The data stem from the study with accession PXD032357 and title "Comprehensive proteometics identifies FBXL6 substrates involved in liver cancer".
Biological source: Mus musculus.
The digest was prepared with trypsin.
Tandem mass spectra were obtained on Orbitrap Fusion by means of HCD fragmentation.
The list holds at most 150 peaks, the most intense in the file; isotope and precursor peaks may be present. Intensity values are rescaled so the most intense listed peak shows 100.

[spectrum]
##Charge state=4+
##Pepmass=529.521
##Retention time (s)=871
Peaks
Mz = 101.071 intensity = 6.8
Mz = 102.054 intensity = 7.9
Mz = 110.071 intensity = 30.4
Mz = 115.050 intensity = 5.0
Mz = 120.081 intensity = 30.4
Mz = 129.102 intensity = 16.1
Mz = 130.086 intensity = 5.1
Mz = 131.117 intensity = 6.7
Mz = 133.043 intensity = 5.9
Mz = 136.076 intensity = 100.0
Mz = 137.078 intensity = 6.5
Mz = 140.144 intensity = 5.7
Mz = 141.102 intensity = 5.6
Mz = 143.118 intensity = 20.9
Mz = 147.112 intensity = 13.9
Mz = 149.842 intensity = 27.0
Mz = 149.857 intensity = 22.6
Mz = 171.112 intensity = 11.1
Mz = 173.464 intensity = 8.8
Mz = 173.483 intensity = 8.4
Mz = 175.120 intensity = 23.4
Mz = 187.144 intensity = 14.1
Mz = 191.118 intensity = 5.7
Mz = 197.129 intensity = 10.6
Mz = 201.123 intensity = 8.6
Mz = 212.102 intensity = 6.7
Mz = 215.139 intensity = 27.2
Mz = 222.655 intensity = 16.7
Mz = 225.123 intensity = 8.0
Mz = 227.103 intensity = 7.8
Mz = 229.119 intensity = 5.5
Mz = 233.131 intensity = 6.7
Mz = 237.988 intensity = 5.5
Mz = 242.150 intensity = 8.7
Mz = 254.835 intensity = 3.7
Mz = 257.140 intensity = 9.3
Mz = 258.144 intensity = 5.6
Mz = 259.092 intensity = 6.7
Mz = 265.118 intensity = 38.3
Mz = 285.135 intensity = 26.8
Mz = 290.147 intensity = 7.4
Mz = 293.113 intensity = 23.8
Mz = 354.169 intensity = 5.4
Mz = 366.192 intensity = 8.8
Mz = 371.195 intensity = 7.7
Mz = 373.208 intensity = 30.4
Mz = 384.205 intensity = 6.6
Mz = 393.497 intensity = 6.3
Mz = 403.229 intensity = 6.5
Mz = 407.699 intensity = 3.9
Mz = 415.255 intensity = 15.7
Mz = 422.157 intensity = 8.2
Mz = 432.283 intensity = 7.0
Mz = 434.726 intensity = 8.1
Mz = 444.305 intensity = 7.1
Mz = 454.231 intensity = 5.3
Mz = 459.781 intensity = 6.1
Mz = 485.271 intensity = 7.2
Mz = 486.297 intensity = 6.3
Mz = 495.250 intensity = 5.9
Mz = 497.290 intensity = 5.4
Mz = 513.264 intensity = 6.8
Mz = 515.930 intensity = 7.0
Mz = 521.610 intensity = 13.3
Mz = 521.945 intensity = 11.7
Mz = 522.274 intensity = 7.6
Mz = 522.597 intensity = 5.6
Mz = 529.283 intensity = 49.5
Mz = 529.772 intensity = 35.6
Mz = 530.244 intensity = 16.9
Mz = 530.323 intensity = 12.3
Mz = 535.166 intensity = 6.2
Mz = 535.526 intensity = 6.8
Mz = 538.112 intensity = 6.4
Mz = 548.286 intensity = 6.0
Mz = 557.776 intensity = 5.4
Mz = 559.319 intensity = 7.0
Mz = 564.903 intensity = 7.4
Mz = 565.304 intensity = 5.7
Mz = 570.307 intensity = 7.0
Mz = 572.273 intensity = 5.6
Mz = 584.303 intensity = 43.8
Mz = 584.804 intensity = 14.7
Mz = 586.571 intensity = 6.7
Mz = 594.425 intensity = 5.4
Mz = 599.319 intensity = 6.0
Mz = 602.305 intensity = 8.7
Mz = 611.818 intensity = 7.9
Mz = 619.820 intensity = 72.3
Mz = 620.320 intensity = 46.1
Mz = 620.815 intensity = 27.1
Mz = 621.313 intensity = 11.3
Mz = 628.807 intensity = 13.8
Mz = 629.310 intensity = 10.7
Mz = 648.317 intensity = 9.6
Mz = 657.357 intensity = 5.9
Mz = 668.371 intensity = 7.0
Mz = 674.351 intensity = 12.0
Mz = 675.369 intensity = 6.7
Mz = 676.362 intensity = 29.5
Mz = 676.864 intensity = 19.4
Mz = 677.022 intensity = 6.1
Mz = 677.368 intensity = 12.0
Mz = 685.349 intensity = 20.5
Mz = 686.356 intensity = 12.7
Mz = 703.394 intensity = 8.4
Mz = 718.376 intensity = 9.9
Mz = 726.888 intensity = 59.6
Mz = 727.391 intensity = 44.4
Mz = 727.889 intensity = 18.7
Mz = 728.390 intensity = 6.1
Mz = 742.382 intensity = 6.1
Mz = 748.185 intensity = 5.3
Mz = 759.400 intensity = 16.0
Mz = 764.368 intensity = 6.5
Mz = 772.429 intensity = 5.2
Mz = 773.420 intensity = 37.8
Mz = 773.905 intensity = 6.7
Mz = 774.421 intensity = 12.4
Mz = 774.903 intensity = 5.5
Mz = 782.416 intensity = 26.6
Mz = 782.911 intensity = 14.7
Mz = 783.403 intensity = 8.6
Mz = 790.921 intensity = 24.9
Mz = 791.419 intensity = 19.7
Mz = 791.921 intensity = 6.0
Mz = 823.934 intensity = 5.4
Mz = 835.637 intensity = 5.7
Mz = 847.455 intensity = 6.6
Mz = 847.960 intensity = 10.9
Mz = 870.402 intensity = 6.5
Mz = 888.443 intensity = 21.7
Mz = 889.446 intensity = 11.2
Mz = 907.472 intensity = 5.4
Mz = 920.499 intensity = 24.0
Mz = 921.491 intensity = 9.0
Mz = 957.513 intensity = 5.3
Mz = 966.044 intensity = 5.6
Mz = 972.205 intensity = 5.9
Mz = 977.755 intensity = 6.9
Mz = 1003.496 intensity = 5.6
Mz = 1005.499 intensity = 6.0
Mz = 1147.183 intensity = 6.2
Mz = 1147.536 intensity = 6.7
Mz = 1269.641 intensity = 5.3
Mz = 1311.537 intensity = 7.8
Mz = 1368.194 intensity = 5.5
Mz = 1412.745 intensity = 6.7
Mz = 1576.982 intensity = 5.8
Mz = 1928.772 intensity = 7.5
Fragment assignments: 175.120 [y1+], 444.305 [y3+], 222.655 [y3++], 674.351 [y5+], 366.192 [y6++], 434.726 [y7++], 290.147 [y7+++], 584.303 [y9++], 619.820 [y10++], 676.362 [y11++], 726.888 [y12++], 790.921 [y13++], 847.455 [y14++], 565.304 [y14+++], 293.113 [b2+], 422.157 [b3+], 1005.499 [b9+], 718.376 [y12-NH3++], 782.416 [y13-NH3++], 265.118 [a2+], 187.144 [int. TL-CO], 197.129 [int. TL-H2O], 201.123 [int. DL-CO], 215.139 [int. TL], 229.119 [int. DL], 242.150 [int. LQ], 259.092 [int. EE], 371.195 [int. ELQ], 101.071 [imm. Q], 102.054 [imm. E], 110.071 [imm. H], 136.076 [imm. Y], 137.078 [imm. Y M+1], 584.804 [y9++ M+1], 620.320 [y10++ M+1], 620.815 [y10++ M+2], 621.313 [y10++ M+3], 676.864 [y11++ M+1], 677.368 [y11++ M+2], 727.391 [y12++ M+1], 727.889 [y12++ M+2], 728.390 [y12++ M+3], 782.911 [y13-NH3++ M+1], 791.419 [y13++ M+1], 791.921 [y13++ M+2], 847.960 [y14++ M+1]
Putative IDs: {"YEELQTLAGK(+114.04)HGDDLRR": "99%"}
Mods: a diglycine remnant of ubiquitin on K10
Elemental formula: C89H143N29O31
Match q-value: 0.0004
From protein: Keratin, type II cytoskeletal 8 (Krt8, P11679)
Measured neutral mass: 2114.055 Da
Probable second peptide in the scan: HFVGMLPEK (2+), giving 147.112 [y1+], 285.135 [b2+], 373.208 [y3+], 384.205 [b3+], 685.349 [b6+], 773.420 [y7+]